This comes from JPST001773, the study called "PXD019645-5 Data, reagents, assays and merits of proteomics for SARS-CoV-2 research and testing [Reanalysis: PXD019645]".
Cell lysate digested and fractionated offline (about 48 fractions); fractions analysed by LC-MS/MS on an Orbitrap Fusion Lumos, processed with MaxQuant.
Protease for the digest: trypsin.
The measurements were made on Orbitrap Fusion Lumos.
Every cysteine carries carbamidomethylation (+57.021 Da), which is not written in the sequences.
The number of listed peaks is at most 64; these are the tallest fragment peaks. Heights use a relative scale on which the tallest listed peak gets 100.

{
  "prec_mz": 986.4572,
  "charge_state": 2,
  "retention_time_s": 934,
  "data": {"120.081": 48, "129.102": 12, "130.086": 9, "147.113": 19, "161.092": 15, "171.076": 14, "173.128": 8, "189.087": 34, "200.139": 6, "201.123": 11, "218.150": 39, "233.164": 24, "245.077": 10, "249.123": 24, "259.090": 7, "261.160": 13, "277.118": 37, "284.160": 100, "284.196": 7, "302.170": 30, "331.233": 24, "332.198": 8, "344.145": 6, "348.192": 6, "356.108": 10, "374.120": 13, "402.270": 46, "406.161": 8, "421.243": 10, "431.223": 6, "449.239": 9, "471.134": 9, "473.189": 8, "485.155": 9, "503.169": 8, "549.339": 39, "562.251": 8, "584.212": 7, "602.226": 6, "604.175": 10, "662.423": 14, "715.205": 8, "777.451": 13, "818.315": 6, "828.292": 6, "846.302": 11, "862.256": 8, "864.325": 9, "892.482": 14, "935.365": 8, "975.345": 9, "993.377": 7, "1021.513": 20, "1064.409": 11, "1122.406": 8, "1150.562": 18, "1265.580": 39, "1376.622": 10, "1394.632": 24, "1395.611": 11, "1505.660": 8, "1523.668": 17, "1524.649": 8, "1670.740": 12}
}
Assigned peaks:
147.113  y1 +K
218.150  y2 +A
331.233  y3 +I
402.270  y4 +A
549.339  y5 +F
662.423  y6 +L
777.451  y7 +D
892.482  y8 +D
1021.513  y9 +E
1150.562  y10 +E
1265.580  y11 +D
1394.632  y12 +E
1523.668  y13 +E
1670.740  y14 +F
189.087  b2 +TS
302.170  b3 +L
449.239  b4 +F
129.102  y1-H2O
130.086  y1-NH3
200.139  y2-H2O
201.123  y2-NH3
1376.622  y12-H2O
1505.660  y13-H2O
171.076  b2-H2O
284.160  b3-H2O
161.092  a2
421.243  a4
233.164  LF-CO internal
245.077  ED internal
249.123  FE-CO internal
259.090  EE internal
261.160  LF internal
277.118  FE internal
332.198  LFA internal
344.145  DDL internal
348.192  SLF internal
356.108  EED-H2O internal
374.120  EED internal
406.161  FEE internal
473.189  EDDL internal
120.081  imm. F
Candidates, best first:
  TSLFEEDEEDDLFAIAK | 0.99
Modifications: none
Error: +0.1 ppm
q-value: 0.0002
Precursor neutral mass: 1970.900 Da